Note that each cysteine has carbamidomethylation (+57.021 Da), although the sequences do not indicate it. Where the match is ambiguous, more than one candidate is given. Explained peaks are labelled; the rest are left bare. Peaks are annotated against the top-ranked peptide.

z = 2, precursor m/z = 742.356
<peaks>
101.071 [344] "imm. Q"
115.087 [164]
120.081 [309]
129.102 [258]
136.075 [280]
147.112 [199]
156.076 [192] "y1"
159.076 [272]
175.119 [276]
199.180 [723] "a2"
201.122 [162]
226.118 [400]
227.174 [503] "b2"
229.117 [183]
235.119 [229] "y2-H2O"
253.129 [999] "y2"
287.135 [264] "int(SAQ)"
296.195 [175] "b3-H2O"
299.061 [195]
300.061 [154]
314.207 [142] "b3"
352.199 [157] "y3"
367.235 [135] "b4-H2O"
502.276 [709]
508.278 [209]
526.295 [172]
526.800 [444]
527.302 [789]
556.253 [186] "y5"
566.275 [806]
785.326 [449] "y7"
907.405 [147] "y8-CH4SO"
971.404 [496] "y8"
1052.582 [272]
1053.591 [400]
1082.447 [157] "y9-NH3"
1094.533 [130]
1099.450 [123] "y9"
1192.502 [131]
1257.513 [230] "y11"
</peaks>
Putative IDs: {"LLSAQWNDGM(+15.99)VPH": "99%"}
Molecular formula: C65H98N18O20S; Matched intensity: 45%; Cleavages seen: 9 of 12; From protein: Mannosylglycerate hydrolase MGH1-like glycoside hydrolase domain-containing protein (AXG93_203s1060, A0A176VKA5); Measured neutral mass: 1482.697 Da; Specificity: one end was not made by the enzyme; Order not shown by the fragments: N7-D8, G9-M10

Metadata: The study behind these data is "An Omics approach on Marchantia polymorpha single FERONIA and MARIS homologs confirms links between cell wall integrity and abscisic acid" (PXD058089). The sample under study is from Marchantia polymorpha. Recorded for this sample: run type: fraction series; material: thallus with rhizoids; pooled conditions: Tak-1, Tak-2, Mpfer-1, Mpmri-1; extract: strong cation exchange fractionation; fraction: SCX fraction 6. Protease for the digest: trypsin. Instrument: Q Exactive Plus; fragmentation: HCD.